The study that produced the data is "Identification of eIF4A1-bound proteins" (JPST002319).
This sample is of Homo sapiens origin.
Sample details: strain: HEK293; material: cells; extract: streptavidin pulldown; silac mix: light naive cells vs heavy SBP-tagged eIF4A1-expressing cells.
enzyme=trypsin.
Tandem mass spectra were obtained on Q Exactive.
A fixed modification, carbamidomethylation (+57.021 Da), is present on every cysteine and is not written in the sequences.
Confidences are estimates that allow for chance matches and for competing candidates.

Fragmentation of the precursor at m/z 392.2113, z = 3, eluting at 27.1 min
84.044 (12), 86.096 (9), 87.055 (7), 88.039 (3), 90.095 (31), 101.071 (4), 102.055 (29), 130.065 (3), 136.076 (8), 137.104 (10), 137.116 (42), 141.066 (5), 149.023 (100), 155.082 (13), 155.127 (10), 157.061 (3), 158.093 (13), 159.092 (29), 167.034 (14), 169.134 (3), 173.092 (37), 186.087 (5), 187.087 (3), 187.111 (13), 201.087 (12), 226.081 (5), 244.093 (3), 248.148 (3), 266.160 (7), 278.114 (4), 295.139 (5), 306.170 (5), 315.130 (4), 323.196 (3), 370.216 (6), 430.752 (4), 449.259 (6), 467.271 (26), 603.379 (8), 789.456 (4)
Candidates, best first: {"AENAWK(+8)PSQK(+8)": "99%"}
Mods: a heavy SILAC label on K6 and a heavy SILAC label on K10; Precursor error: +0.6 ppm; Protein: Eukaryotic translation initiation factor 4 gamma 3 (EIF4G3, O43432); Position in protein: 729-738
Assignments:
| m/z | ion |
|---|---|
| 155.127 | y1 |
| 370.216 | y3 |
| 467.271 | y4 |
| 603.379 | y5 |
| 789.456 | y6 |
| 430.752 | y7 2+ |
| 201.087 | b2 |
| 315.130 | b3 |
| 137.116 | y1-H2O |
| 266.160 | y2-NH3 |
| 449.259 | y4-H2O |
| 173.092 | a2 |
| 84.044 | immonium E-H2O |
| 87.055 | immonium N |
| 101.071 | immonium Q |
| 102.055 | immonium E |
| 159.092 | immonium W |